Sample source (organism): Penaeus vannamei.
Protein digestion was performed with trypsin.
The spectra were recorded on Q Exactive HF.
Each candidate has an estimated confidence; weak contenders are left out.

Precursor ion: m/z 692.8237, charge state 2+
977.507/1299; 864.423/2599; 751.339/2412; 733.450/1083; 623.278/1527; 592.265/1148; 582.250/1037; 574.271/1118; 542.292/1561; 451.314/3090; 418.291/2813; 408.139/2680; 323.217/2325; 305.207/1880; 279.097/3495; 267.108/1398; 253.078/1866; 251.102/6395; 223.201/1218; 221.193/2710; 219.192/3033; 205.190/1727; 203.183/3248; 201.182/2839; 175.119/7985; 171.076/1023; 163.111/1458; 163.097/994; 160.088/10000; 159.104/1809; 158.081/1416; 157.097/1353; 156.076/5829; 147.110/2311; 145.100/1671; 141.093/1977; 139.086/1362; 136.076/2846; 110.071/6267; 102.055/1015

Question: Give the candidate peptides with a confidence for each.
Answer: DYELLQSEMTR - firm, 99%

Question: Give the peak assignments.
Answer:
- y1, 175.119
- y5, 623.278
- y6, 751.339
- y7, 864.423
- y8, 977.507
- b2, 279.097
- b3, 408.139
- a2, 251.102
- imm E, 102.055
- imm Y, 136.076

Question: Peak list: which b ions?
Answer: b2 and b3.

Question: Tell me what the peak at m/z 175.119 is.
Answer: At m/z 175.119: y1, corresponding to the last residue (R), charge 1+.

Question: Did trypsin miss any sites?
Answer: No missed sites.

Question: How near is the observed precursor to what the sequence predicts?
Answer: m/z (calc) = 692.8243; error = -0.9 ppm.